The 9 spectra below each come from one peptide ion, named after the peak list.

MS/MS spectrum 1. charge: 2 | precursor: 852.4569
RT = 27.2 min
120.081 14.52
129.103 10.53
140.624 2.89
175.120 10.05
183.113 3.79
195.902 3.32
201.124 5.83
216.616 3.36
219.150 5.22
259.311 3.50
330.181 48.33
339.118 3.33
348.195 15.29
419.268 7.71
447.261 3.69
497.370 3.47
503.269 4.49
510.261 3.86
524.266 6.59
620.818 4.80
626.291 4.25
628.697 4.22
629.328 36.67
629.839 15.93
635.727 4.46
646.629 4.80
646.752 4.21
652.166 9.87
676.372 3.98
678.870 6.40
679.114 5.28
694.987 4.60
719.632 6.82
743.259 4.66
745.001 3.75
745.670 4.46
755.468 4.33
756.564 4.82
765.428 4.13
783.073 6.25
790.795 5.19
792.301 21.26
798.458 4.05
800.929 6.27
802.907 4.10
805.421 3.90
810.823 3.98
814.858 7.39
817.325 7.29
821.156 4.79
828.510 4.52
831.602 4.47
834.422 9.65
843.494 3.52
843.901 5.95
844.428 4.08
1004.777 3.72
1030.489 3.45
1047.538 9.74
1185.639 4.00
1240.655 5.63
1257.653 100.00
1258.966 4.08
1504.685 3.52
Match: VTFVPINQESNATKR
Conf.: 99%
Monoisotopic mass: 1702.9002 Da
What each peak is:
120.081: immonium F
175.120: y1
183.113: b2-H2O
201.124: b2
330.181: b3-H2O
348.195: b3
419.268: a4
447.261: b4
524.266: y9++
620.818: y11-NH3++
629.328: y11++
676.372: y6
678.870: y12++
805.421: y7
1030.489: y9-NH3
1047.538: y9
1257.653: y11

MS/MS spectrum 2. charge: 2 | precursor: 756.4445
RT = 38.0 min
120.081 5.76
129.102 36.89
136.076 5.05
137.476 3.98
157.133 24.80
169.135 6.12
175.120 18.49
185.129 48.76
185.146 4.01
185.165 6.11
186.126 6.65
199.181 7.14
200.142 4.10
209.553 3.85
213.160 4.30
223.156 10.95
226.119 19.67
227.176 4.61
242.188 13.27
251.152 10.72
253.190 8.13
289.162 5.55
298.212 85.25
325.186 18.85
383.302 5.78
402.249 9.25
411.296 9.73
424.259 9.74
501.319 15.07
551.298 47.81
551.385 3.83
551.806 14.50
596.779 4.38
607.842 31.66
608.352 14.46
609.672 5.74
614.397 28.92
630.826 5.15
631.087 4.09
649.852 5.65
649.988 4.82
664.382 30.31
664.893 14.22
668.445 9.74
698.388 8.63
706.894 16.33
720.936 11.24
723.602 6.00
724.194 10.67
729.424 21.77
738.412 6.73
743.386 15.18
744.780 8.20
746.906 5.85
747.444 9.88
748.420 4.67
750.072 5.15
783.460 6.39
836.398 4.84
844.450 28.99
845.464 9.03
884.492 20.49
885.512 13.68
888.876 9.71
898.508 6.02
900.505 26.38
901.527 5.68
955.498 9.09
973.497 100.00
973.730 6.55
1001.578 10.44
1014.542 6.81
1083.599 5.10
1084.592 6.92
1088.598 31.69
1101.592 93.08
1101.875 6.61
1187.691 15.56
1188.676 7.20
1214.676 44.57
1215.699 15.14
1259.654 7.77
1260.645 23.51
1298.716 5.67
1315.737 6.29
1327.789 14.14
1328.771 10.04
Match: ALLLKEDDIVINR
Conf.: 99%
Monoisotopic mass: 1510.8719 Da
What each peak is:
157.133: a2
175.120: y1
185.129: b2
185.165: int(IV-CO)
199.181: int(LL-CO)
213.160: int(IV)
227.176: int(LL)
242.188: int(LK)
289.162: y2
298.212: b3
383.302: a4
402.249: y3
411.296: b4
501.319: y4
551.298: y9++
607.842: y10++
614.397: y5
664.382: y11++
668.445: b6
720.936: y12++
729.424: y6
747.444: p-H2O++
783.460: b7
844.450: y7
955.498: y8-H2O
973.497: y8
1083.599: y9-H2O
1101.592: y9
1214.676: y10

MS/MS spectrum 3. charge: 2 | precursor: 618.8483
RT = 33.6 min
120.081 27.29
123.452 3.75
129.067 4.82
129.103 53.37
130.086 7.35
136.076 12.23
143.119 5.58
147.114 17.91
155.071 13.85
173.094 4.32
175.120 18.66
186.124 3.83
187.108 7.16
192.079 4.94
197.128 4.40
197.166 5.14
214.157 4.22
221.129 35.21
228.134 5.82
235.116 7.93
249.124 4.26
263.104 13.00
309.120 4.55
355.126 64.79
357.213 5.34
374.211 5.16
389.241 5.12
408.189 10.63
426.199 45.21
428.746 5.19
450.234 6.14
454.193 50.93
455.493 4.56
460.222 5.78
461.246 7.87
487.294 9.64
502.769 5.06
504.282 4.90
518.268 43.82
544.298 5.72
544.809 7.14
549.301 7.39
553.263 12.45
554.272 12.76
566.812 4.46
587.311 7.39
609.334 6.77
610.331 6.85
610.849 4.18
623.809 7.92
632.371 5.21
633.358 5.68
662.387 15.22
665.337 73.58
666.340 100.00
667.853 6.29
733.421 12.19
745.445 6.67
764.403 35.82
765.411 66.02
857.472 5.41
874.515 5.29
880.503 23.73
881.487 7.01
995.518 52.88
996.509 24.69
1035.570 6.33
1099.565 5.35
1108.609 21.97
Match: KIDFALVSSTR
Conf.: 99%
Monoisotopic mass: 1235.6874 Da
What each peak is:
120.081: immonium F
175.120: y1
357.213: b3
428.746: b8-H2O++
450.234: y4
504.282: b4
549.301: y5
610.331: p-NH3++
662.387: y6
733.421: y7
857.472: b8-NH3
874.515: b8
880.503: y8
995.518: y9
1108.609: y10

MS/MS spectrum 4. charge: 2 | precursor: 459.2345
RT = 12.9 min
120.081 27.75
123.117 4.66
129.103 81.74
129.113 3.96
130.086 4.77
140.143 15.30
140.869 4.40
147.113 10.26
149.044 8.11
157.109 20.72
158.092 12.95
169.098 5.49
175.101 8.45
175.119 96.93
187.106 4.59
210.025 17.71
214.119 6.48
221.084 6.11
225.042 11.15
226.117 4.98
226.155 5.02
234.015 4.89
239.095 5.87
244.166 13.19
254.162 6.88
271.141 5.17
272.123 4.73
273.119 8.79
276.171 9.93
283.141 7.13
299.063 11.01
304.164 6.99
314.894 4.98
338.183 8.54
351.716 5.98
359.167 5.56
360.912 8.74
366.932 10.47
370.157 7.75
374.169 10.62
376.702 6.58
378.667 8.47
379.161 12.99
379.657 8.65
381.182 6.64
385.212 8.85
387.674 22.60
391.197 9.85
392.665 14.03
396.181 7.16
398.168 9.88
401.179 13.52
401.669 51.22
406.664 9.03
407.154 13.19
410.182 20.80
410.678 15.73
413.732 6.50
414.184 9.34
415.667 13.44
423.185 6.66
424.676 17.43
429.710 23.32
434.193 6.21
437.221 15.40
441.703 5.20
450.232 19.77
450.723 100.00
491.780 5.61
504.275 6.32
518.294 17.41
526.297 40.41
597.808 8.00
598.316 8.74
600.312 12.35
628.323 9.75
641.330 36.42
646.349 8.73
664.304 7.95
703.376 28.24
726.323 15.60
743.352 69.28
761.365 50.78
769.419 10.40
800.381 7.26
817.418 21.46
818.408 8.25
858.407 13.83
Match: RPC[+57.0215]ITDR
Conf.: 99%
Monoisotopic mass: 916.4549 Da
What each peak is:
129.113: a1
157.109: y1-H2O
158.092: y1-NH3
175.119: y1
254.162: b2
273.119: y2-NH3
374.169: y3-NH3
381.182: y6++
391.197: y3
396.181: b3-H2O
414.184: b3
450.232: p-H2O++
450.723: p-NH3++
504.275: y4
628.323: b5
664.304: y5
726.323: b6-NH3
743.352: b6
761.365: y6

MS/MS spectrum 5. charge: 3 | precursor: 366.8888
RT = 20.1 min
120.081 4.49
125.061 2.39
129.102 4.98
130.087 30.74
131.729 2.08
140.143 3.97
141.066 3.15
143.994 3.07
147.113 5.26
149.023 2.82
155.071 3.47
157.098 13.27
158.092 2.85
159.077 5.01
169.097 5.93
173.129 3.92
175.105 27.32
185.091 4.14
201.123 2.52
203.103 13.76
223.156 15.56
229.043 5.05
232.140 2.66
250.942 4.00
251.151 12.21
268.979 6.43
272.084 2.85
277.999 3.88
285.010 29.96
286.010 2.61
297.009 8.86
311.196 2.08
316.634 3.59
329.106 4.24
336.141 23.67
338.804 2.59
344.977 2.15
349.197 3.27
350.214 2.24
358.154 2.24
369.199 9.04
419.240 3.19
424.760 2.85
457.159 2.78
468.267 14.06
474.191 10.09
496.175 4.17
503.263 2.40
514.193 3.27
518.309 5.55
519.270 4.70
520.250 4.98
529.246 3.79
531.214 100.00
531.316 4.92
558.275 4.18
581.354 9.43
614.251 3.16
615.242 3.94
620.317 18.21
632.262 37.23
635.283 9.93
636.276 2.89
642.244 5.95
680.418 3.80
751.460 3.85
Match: HIPAVIVHGR
Conf.: 99%
Monoisotopic mass: 1097.6458 Da
What each peak is:
158.092: y1-NH3
223.156: a2
232.140: y2
251.151: b2
369.199: y3
419.240: b4
424.760: y8++
468.267: y4
518.309: b5
581.354: y5
680.418: y6
751.460: y7

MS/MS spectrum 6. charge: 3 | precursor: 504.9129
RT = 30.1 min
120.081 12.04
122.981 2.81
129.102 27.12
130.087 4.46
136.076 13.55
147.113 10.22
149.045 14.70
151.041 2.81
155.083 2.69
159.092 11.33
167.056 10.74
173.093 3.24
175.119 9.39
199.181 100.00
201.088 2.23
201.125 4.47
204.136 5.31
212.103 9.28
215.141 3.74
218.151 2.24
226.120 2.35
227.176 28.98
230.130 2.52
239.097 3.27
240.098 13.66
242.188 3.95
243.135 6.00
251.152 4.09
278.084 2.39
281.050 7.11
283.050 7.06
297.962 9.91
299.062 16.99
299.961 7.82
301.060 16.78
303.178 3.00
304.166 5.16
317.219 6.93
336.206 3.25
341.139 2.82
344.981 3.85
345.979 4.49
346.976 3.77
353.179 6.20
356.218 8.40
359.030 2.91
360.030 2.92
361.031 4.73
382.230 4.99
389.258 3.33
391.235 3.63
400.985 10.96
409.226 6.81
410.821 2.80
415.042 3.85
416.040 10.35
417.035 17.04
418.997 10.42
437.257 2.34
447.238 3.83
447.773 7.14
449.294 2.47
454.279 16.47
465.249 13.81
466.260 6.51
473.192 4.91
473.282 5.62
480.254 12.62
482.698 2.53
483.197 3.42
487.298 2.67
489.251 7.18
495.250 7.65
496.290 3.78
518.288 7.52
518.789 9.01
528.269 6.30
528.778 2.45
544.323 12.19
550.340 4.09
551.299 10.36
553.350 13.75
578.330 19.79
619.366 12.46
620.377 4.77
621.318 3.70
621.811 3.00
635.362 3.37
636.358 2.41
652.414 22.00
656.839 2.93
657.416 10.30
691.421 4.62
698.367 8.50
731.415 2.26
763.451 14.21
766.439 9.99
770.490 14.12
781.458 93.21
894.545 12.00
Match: EAAWNDKFAAYAR
Conf.: 90%
Monoisotopic mass: 1511.7157 Da
What each peak is:
120.081: immonium F
136.076: immonium Y
159.092: immonium W
173.093: a2
175.119: y1
201.088: b2
409.226: y3
480.254: y4
528.269: y9++
551.299: y5
621.318: y10++
656.839: y11++
698.367: y6

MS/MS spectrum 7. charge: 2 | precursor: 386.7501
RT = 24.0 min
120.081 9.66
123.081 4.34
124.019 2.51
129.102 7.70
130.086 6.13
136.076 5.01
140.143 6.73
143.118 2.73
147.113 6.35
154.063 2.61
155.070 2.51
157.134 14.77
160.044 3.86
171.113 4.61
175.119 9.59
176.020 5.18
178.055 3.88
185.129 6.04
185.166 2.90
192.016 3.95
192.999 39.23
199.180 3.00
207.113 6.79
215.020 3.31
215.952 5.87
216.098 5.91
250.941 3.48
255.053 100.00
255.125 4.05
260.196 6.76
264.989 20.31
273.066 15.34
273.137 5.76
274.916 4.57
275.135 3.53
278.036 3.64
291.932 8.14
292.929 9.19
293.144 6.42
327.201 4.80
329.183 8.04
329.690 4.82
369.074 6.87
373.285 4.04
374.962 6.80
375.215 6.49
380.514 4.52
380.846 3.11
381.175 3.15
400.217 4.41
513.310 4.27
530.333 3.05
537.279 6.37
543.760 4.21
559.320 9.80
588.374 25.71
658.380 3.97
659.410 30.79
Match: LASQLLK
Conf.: 85%
Other candidates: LASQIIK, probability 10%
Monoisotopic mass: 771.4854 Da
What each peak is under the best match:
129.102: y1-H2O
130.086: y1-NH3
147.113: y1
157.134: a2
185.129: b2
260.196: y2
329.183: int(SQL)
373.285: y3
400.217: b4
513.310: b5
588.374: y5
659.410: y6

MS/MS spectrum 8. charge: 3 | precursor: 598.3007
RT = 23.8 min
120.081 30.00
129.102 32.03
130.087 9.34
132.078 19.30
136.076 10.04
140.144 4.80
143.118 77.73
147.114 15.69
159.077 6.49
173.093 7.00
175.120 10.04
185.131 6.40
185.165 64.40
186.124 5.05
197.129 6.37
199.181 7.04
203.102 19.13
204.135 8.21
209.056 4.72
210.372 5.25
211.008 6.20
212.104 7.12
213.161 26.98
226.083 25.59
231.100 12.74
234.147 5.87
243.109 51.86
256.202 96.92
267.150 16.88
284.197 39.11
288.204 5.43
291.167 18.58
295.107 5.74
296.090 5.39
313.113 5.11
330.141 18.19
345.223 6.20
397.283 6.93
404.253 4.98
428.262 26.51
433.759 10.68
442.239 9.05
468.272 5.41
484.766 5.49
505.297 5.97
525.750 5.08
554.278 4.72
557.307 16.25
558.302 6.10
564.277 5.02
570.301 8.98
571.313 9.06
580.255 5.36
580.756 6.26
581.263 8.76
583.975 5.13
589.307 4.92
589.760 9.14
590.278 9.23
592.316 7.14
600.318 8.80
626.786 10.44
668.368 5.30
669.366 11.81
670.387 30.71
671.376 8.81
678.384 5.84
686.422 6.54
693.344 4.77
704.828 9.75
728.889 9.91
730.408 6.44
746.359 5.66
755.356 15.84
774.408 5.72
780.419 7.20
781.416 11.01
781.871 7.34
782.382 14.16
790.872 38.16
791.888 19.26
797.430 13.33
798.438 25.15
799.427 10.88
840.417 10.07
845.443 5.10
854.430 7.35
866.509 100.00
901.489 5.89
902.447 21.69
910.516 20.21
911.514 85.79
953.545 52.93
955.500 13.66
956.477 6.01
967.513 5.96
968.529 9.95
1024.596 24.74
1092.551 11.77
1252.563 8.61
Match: IVATGVC[+57.0215]HTDAYTLSGK
Conf.: 99%
Monoisotopic mass: 1791.8825 Da
What each peak is:
129.102: y1-H2O
130.087: y1-NH3
136.076: immonium Y
147.114: y1
185.165: a2
186.124: y2-H2O
204.135: y2
213.161: b2
256.202: a3
284.197: b3
291.167: y3
404.253: y4
505.297: y5
626.786: y11++
668.368: y6
704.828: y13++
746.359: y14-H2O++
755.356: y14++
781.871: y15-H2O++
790.872: y15++
840.417: y16++
854.430: y8
1092.551: y10
1252.563: y11

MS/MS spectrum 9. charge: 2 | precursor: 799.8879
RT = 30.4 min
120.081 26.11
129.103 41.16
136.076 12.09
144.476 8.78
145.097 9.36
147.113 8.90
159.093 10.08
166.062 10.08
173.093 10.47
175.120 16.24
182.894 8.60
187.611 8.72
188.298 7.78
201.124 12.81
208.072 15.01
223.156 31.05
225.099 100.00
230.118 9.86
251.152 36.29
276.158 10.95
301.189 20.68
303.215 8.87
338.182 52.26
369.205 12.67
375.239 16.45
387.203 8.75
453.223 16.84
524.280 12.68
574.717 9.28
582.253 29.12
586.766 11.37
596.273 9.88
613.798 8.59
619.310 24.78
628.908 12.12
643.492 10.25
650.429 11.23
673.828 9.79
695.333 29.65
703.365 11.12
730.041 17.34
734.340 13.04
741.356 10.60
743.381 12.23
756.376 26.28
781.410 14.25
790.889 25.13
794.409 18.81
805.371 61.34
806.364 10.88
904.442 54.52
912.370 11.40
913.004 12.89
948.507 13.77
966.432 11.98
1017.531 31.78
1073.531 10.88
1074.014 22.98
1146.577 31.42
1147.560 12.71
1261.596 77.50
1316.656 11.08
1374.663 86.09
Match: SHLDELVADEDLSR
Conf.: 99%
Monoisotopic mass: 1597.7584 Da
What each peak is:
175.120: y1
201.124: int(LS)
223.156: int(HL-CO)
225.099: b2
251.152: int(HL)
338.182: b3
375.239: y3
582.253: b5
619.310: y5
695.333: b6
734.340: y6
756.376: y13++
790.889: p-H2O++
794.409: b7
805.371: y7
904.442: y8
1017.531: y9
1146.577: y10
1261.596: y11
1374.663: y12

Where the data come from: Protease for the digest: trypsin. The measurements used LTQ Orbitrap Elite as the mass spectrometer and HCD for fragmentation.